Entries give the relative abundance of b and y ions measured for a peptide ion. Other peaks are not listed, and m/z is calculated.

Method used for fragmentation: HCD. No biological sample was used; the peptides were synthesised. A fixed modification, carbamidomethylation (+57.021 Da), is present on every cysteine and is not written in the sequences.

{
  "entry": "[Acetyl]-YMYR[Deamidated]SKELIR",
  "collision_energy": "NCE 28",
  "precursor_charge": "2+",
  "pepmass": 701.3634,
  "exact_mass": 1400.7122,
  "mass": [745.4567,337.1216,598.8264,533.3062,1065.6051,175.1190,500.1850,902.5418,530.3297,401.2871,658.4246,288.2030],
  "i": [1.000,0.590,0.390,0.300,0.260,0.240,0.220,0.220,0.160,0.100,0.100,0.040],
  "annotation": ["y6","b2","y9++","y8++","y8","y1","b3","y7","y4","y3","y5","y2"]
}

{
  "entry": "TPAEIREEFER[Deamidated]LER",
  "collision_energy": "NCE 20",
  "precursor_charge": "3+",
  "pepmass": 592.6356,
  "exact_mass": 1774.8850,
  "mass": [789.3995,689.3597,753.8810,199.1077,837.9259,632.8177,399.1874,270.1448,601.7880,175.1190,417.2456,463.7325,574.3307,680.3306,703.3734,537.2667,801.3939,425.7245,850.4418],
  "i": [1.000,0.246,0.230,0.213,0.180,0.115,0.098,0.066,0.066,0.049,0.049,0.049,0.049,0.049,0.049,0.033,0.033,0.016,0.016],
  "annotation": ["y12++","y10++","y11++","b2","y13++","y9++","b4","b3","b10++","y1","y3","b8++","y4","b11++","y5","b9++","b13++","y6++","y6"]
}

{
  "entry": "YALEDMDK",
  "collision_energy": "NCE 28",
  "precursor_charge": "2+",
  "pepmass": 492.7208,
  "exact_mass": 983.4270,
  "mass": [750.3339,821.3710,235.1077,637.2498,508.2072,393.1802,262.1397,147.1128,375.6706,348.1918],
  "i": [1.000,0.520,0.400,0.260,0.160,0.100,0.070,0.050,0.050,0.020],
  "annotation": ["y6","y7","b2","y5","y4","y3","y2","y1","y6++","b3"]
}

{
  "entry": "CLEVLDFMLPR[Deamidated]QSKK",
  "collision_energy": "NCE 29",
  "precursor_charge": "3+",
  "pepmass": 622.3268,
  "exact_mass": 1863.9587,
  "mass": [744.4363,796.4293,274.1220,403.1646,372.7218,877.4124,682.3738,731.9080,857.5203,490.2984,625.8317,730.3440,988.5608,1008.4529,147.1128,429.2638,502.2330,568.3182],
  "i": [1.000,0.480,0.400,0.350,0.280,0.260,0.230,0.220,0.210,0.150,0.140,0.140,0.140,0.080,0.070,0.070,0.060,0.060],
  "annotation": ["y6","y13++","b2","b3","y6++","b7","y11++","y12++","y7","y4","y10++","b6","y8","b8","y1","y7++","b4","y9++"]
}

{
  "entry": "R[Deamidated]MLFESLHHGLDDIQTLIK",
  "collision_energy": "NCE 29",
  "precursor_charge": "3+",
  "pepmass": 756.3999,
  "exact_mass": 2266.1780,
  "mass": [933.4915,990.0334,859.9572,795.4359,1055.5537,1115.6306,695.3779,626.8484,289.1329,1252.6896,260.1969,945.5251,147.1128,830.4982,751.9199,402.2169,715.4713,1058.6093,474.3286,602.3872,373.2809,776.8643,897.4356],
  "i": [1.000,0.780,0.450,0.320,0.170,0.170,0.140,0.130,0.100,0.090,0.080,0.080,0.070,0.070,0.060,0.050,0.050,0.040,0.030,0.030,0.020,0.010,0.010],
  "annotation": ["y16++","y17++","y15++","y14++","y18++","y10","y12++","y11++","b2","y11","y2","y8","y1","y7","y13++","b3","y6","y9","y4","y5","y3","b13++","b15++"]
}

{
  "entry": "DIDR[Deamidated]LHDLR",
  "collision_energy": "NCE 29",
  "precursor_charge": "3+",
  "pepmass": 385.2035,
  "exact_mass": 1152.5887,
  "mass": [288.2030,540.2889,653.3729,327.1901,270.6481,403.2299,175.1190,463.2462,229.1183,405.7327],
  "i": [1.000,0.660,0.600,0.380,0.370,0.340,0.150,0.140,0.100,0.010],
  "annotation": ["y2","y4","y5","y5++","y4++","y3","y1","y7++","b2","y6++"]
}

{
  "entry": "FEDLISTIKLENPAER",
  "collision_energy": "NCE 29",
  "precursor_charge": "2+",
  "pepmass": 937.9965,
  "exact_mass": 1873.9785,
  "mass": [1257.6797,956.5160,828.4210,799.9410,392.1452,1170.6477,742.4276,505.2293,1370.7638,715.3369,1069.6000,629.3435,277.1183,586.2944,472.2514,618.3134],
  "i": [1.000,0.770,0.560,0.470,0.460,0.430,0.420,0.390,0.350,0.300,0.290,0.180,0.170,0.170,0.150,0.140],
  "annotation": ["y11","y8","y7","y14++","b3","y10","y13++","b4","y12","y6","y9","y11++","b2","y5","y4","b5"]
}

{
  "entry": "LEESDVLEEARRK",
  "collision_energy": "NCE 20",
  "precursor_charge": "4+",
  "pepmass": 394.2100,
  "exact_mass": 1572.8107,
  "mass": [451.2643,394.7223,574.2355,500.7986,301.1786,243.1339,330.2010,673.3039,372.1765,334.2014,265.6797,459.2086,558.3120],
  "i": [1.000,0.710,0.230,0.100,0.090,0.060,0.050,0.050,0.040,0.030,0.020,0.020,0.010],
  "annotation": ["y7++","y6++","b5","y8++","y7+++","b2","y5++","b6","b3","y8+++","y4++","b4","y9++"]
}